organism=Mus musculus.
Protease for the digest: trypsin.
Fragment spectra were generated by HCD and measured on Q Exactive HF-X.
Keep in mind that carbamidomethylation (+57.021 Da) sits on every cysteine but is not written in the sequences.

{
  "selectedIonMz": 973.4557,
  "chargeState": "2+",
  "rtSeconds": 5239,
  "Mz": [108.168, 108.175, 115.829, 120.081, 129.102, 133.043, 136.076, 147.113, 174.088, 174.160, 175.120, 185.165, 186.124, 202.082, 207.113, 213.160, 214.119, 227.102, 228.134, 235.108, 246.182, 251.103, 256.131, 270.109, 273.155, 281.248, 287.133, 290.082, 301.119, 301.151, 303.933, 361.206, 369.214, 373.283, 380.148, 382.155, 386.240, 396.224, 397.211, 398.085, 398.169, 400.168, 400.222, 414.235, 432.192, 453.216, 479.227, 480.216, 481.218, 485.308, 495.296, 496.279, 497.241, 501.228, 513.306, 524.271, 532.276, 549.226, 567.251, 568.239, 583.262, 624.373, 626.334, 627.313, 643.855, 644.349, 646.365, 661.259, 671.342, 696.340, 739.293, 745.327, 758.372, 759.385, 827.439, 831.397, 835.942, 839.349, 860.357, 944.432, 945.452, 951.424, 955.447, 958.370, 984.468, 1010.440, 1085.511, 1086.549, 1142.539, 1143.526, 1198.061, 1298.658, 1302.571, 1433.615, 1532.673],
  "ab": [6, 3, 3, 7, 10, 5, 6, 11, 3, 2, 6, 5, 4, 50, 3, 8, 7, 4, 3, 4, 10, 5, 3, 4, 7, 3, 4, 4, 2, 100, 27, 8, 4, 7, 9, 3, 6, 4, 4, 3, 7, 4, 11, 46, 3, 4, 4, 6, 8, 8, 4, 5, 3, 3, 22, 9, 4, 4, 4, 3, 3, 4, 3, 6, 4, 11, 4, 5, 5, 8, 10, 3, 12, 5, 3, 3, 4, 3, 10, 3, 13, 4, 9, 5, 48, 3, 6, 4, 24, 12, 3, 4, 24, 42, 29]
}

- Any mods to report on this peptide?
  No.

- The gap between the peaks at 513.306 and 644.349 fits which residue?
  It works out to 131.043, which fits methionine (M) (residue mass 131.040).

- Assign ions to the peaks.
  imm. F (120.08), y1-H2O (129.10), imm. C(cam) (133.04), imm. Y (136.08), y1 (147.11), a2 (174.09), VI-CO internal (185.17), NV-CO internal (186.12), b2 (202.08), SF-CO internal (207.11), VI internal (213.16), NV internal (214.12), PE internal (227.10), SF internal (235.11), y2 (246.18), GTP internal (256.13), a3 (273.16), b3 (301.15), y3 (361.21), a4 (386.24), b4-H2O (396.22), b4-NH3 (397.21), SFY internal (398.17), b4 (414.24), a5 (485.31), b5-H2O (495.30), b5-NH3 (496.28), b5 (513.31), y4 (524.27), b6-H2O (626.33), b6-NH3 (627.31), b6 (644.35), y5 (671.34), PESFYD internal (739.29), y6 (758.37), b9-H2O (944.43), y8 (984.47), y9 (1085.51), y10 (1142.54), y11 (1302.57), y12 (1433.62), y13 (1532.67)

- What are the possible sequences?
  {"SNVIVMCGTPESFYDVK": 0.99}

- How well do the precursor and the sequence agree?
  The calculated m/z is 973.4553, so the error is +0.4 ppm.

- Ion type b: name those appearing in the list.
  b2, b3, b4, b5 and b6.